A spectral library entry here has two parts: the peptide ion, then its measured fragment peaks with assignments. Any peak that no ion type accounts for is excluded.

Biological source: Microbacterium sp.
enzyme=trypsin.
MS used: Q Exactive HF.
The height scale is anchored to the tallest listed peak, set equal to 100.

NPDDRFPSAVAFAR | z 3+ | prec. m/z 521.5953
721.397;25 <y7>
634.367;21 <y6>
563.332;27 <y5>
464.261;100 <y4>
393.224;34 <y3>
246.157;15 <y2>
219.114;5 <internal-AF>
195.077;5 <b2-NH3>
184.107;7 <a2>
175.119;39 <y1>
171.112;5 <internal-AV>
143.118;14 <internal-AV-CO>
120.081;33 <imm. F>
ID confidence: secure, 99%

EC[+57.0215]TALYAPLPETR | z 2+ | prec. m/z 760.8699
1231.665;19 <y11>
1130.616;17 <y10>
1059.588;32 <y9>
946.496;100 <y8>
783.436;61 <y7>
712.398;72 <y6>
557.234;5 <b5-H2O>
502.266;18 <y4>
462.165;8 <b4>
444.156;25 <b4-H2O>
373.120;26 <b3-H2O>
333.123;5 <internal-C[+57.0215]TA>
315.113;4 <internal-C[+57.0215]TA-H2O>
290.080;8 <b2>
276.166;18 <y2>
262.085;16 <a2>
175.119;5 <y1>
173.093;4 <internal-TA>
ID confidence: probable, 90%

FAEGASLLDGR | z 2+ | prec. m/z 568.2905
988.501;5 <y10>
917.467;27 <y9>
899.463;4 <y9-H2O>
788.423;27 <y8>
731.400;9 <y7>
660.367;20 <y6>
573.336;3 <y5>
460.252;14 <y4>
347.167;9 <y3>
258.109;5 <internal-AEG>
232.141;36 <y2>
219.113;34 <b2>
201.089;4 <internal-AE>
191.118;45 <a2>
187.072;4 <internal-EG>
175.119;15 <y1>
173.092;4 <internal-AE-CO>
120.081;100 <imm. F>
102.055;10 <imm. E>
86.097;26 <imm. L/I>
84.045;4 <imm. E-H2O>
ID confidence: secure, 99%

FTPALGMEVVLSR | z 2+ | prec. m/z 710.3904
1171.643;60 <y11>
1074.596;37 <y10>
1003.569;69 <y9>
890.480;96 <y8>
833.452;13 <y7>
702.418;13 <y6>
573.370;13 <y5>
282.181;11 <internal-PAL>
249.122;11 <b2>
221.128;43 <a2>
175.118;24 <y1>
169.097;100 <internal-PA>
141.102;64 <internal-PA-CO>
120.081;35 <imm. F>
ID confidence: secure, 99%